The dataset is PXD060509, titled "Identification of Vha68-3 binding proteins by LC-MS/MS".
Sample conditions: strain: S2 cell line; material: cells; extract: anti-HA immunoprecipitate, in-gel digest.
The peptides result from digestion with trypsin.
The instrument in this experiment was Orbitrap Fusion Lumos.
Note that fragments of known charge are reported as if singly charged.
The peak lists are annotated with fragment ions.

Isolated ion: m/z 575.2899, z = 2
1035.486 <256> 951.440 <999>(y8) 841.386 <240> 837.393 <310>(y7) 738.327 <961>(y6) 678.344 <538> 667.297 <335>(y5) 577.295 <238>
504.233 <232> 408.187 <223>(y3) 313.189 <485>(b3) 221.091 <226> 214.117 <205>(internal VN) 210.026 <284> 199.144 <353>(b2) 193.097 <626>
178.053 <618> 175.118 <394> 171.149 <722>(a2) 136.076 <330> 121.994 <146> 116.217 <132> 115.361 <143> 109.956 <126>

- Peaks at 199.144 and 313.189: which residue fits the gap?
  The gap comes to 114.045. The residue that fits is asparagine (N), residue mass 114.043.

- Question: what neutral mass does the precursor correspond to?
  The value is 1148.565 Da, the product of (m/z − 1.00728) and 2.

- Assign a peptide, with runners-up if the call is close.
  VVNVAC(+57.02)VC(+57.02)TK - 99%

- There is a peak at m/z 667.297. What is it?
  The peak at m/z 667.297 is y5: the last 5 residues (CVCTK), charge 1+.

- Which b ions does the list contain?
  b2 and b3.

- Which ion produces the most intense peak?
  At m/z 951.440 the ion is y8, which denotes the last 8 residues (NVACVCTK), charge 1+.

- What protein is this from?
  NAD(+) hydrolase sarm1 (Sarm, Q6IDD9), residues 448 to 457.